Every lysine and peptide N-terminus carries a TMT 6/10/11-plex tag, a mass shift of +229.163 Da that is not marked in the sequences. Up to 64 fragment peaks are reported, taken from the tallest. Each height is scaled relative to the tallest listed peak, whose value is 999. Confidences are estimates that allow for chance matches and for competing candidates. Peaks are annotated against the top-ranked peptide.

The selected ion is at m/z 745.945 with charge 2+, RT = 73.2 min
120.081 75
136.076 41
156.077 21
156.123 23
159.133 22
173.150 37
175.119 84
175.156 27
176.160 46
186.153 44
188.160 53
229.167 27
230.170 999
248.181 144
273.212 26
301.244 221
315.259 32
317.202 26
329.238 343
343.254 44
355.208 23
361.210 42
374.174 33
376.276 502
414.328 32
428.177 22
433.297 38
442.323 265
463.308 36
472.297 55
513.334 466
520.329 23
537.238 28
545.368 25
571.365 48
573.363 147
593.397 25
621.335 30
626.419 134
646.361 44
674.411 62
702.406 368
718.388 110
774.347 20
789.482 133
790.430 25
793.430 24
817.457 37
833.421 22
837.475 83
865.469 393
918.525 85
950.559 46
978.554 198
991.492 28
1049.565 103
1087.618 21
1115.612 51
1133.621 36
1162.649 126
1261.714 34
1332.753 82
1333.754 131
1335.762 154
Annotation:
376.276 y1+
513.334 y2+
626.419 y3+
789.482 y4+
918.525 y5+
1049.565 y6+
1162.649 y7+
329.238 b1+
442.323 b2+
573.363 b3+
702.406 b4+
865.469 b5+
978.554 b6+
1115.612 b7+
301.244 a1+
414.328 a2+
545.368 a3+
674.411 a4+
837.475 a5+
950.559 a6+
1087.618 a7+
374.174 internal LME
537.238 internal LMEY
136.076 imm(Y)
230.170 whole tag
Best hit: VLMEYIHK
Probability: 0.99
Modifications: only the fixed ones | Bond coverage: 7 of 7 | Source protein: Large ribosomal subunit protein eL19 (RpL19, P36241) | Position in protein: 137-144

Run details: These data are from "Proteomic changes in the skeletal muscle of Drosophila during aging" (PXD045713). Sample organism: Drosophila melanogaster. Sample conditions: run type: fraction series; strain: w1118; material: thorax (skeletal muscle), male; mixed conditions: age 1 week and 8 weeks; fraction: 11. The digest was prepared with trypsin. Mass spectrometer: Orbitrap Fusion. Fragmentation method: HCD.